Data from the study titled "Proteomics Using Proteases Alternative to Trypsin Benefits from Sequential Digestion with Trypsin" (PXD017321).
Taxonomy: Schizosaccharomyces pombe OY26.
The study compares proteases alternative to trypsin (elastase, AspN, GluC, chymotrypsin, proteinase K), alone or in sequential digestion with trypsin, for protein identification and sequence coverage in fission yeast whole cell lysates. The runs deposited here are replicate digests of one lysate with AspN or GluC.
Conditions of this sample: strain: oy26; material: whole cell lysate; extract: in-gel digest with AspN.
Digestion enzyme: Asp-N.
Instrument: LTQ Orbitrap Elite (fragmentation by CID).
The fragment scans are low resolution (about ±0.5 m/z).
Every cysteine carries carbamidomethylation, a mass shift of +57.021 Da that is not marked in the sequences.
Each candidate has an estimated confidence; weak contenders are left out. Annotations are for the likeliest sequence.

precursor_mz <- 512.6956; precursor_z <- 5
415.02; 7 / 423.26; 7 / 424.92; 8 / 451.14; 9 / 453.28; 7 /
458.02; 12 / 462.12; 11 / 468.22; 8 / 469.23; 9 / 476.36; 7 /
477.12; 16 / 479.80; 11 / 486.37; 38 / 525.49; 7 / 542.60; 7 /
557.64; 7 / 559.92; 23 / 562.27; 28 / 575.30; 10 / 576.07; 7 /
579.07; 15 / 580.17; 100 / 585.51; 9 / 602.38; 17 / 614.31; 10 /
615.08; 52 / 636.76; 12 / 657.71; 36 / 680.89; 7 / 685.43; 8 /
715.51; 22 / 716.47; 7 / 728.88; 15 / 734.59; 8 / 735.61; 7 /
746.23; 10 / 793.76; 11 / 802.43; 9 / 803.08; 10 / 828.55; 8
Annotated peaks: 602.38 y5 | 715.51 y6 | 828.55 y7 | 415.02 y7^2 | 486.37 y13^3 | 657.71 y18^3 | 462.12 b4 | 746.23 b14^2 | 802.43 b15^2 | 716.47 y6+i
Sequences that fit: {"DKAFKESAARAIDSLKIINELVK": "99%"}
Chemical formula: C114H195N31O35; Calculated mass: 2558.4432 Da; Share of listed intensity explained: 27%; Cleavages seen: 8 of 22; Source protein: Putative glutathione S-transferase C460.02c (SPBC460.02c, B5BP46); Measured neutral mass: 2558.442 Da; Residues the ladder does not order: D1-F4, E6-R10, A11-S14, N19-K23